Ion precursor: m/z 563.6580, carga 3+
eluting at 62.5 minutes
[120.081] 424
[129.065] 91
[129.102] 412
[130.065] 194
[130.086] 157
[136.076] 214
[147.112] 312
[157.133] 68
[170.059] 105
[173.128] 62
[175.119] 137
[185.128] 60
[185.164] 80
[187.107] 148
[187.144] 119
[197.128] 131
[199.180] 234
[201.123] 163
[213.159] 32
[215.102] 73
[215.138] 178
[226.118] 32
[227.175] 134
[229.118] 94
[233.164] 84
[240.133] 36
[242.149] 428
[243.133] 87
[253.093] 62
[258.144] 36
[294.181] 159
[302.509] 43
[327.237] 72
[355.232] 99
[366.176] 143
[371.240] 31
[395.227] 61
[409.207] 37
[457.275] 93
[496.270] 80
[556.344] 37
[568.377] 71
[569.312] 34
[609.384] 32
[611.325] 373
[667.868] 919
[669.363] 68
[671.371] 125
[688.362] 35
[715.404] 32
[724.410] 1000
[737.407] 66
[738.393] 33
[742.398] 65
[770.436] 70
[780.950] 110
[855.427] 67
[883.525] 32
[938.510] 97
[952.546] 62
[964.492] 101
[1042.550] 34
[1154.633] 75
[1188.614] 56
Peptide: GAILITRPELETTFK [99%]
Modifications: none; Elemental formula: C77H129N19O23; Precursor mass error: +0.8 ppm; Intensity explained: 67%; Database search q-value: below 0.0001; From protein: Uncharacterized protein (A0A7M7J117); Position in protein: 276-290; Order taken from the database: G1-A2, T6-R7, P8-E9, L10-E11
Peak assignments: y1 = 147.112, y2 = 294.181, y3 = 395.227, y4 = 496.270, y6 = 738.393, y8 = 964.492, y10++ = 611.325, y11++ = 667.868, y12++ = 724.410, y13++ = 780.950, b2 = 129.065, b3 = 242.149, b4 = 355.232, y1-H2O = 129.102, y1-NH3 = 130.086, y12-H2O++ = 715.404, a4 = 327.237, int. AI-CO = 157.133, int. AI = 185.128, int. IT-CO = 187.144, int. IT-H2O = 197.128, int. IL-CO = 199.180, int. IT = 215.138, int. IL = 227.175, int. EL = 243.133, int. ITR = 371.240, immonium F = 120.081

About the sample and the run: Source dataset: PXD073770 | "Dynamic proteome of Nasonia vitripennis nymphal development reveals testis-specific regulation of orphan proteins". The sample was sourced from Nasonia vitripennis. Protein digestion was performed with trypsin. These spectra were measured on Q Exactive HF.